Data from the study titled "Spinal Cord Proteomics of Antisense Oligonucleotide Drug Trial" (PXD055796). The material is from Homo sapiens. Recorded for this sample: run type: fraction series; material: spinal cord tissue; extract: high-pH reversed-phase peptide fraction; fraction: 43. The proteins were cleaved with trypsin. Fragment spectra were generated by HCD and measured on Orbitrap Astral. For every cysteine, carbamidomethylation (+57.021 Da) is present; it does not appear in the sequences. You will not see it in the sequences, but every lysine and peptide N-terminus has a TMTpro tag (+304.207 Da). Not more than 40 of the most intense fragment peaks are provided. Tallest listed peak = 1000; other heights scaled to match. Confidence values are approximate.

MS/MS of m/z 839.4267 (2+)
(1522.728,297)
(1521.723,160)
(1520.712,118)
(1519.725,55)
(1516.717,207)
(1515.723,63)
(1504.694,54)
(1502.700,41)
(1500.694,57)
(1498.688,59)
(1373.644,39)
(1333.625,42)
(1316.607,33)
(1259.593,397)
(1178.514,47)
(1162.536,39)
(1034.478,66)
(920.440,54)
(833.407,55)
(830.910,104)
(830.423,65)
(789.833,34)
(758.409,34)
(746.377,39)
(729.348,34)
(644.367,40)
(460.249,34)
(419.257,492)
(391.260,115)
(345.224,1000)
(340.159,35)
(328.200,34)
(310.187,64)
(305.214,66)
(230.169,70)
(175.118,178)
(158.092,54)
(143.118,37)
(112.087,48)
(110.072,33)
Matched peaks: immonium R-17 (112.09), y1-17 (158.09), y1 (175.12), cleaved tag (305.21), y3-17 (328.20), int(PQN) (340.16), y3 (345.22), a1 (391.26), b1 (419.26), y4 (460.25), b3 (644.37), y7-17 (729.35), y7 (746.38), b4 (758.41), parent-18^2 (830.42), parent-17^2 (830.91), y8 (833.41), y9 (920.44), y10 (1034.48), y11 (1162.54), y12 (1259.59), b10-17 (1316.61), b10 (1333.63)
Top candidate: NPQNSSQSADGLR, 99%
Modified residues: only the fixed ones | Molecular formula: C61[13C]7H113N21[15N]2O26 | Calculated monoisotopic mass: 1676.8403 Da | Cleavages seen: 9 of 12 | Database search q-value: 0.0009 | Protein match: Splicing factor U2AF 35 kDa subunit (U2AF1, Q01081) | Position in protein: 54-66 | Organism: Homo sapiens